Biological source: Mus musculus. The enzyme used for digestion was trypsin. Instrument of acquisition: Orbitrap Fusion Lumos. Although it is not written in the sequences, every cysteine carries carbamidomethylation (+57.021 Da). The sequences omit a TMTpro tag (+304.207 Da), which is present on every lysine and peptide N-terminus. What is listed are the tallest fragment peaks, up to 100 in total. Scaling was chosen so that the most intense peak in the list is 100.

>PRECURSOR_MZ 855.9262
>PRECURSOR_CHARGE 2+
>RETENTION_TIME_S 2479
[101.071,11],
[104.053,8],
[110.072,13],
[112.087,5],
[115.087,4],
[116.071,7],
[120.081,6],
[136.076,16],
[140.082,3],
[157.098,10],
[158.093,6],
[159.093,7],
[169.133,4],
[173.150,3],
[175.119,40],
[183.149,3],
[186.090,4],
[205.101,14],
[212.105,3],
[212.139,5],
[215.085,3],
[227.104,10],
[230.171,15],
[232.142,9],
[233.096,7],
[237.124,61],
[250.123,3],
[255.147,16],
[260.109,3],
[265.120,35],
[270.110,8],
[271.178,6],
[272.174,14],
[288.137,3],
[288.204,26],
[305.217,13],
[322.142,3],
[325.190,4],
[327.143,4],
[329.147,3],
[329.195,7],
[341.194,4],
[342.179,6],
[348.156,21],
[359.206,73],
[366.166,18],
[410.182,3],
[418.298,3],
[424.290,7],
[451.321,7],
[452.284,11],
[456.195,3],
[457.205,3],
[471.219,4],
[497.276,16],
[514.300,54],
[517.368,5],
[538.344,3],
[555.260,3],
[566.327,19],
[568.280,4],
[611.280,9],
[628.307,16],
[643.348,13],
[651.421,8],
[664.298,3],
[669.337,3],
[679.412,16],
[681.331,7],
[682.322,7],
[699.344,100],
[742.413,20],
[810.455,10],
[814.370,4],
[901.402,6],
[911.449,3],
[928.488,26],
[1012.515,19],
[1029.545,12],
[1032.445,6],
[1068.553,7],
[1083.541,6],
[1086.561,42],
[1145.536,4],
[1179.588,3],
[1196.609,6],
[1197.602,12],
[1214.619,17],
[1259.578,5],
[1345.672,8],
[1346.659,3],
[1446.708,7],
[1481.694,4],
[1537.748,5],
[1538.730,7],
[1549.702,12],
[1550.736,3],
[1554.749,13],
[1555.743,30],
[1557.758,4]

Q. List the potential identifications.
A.
- FNLMSDAPGDSPR [99%]

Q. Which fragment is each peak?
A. 104.053 immonium M, 112.087 immonium R-NH3, 120.081 immonium F, 158.093 y_1-NH3, 175.119 y_1, 255.147 y_2-NH3, 270.110 int(PGD), 272.174 y_2, 305.217 whole tag, 341.194 y_3-H2O, 342.179 y_3-NH3, 359.206 y_3, 424.290 a_1, 452.284 b_1, 457.205 y_4-NH3, 566.327 b_2, 611.280 y_6-NH3, 628.307 y_6, 651.421 a_3, 679.412 b_3, 681.331 y_7-H2O, 682.322 y_7-NH3, 699.344 y_7, 810.455 b_4, 814.370 y_8, 901.402 y_9, 1012.515 b_6, 1032.445 y_10, 1083.541 b_7, 1145.536 y_11, 1259.578 y_12

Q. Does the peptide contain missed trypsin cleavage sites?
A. Zero missed sites.

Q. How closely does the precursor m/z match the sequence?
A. Calculated m/z 855.9257 implies an error of +0.6 ppm.

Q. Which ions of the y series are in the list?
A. y1, y2, y3, y6, y7, y8, y9, y10, y11 and y12.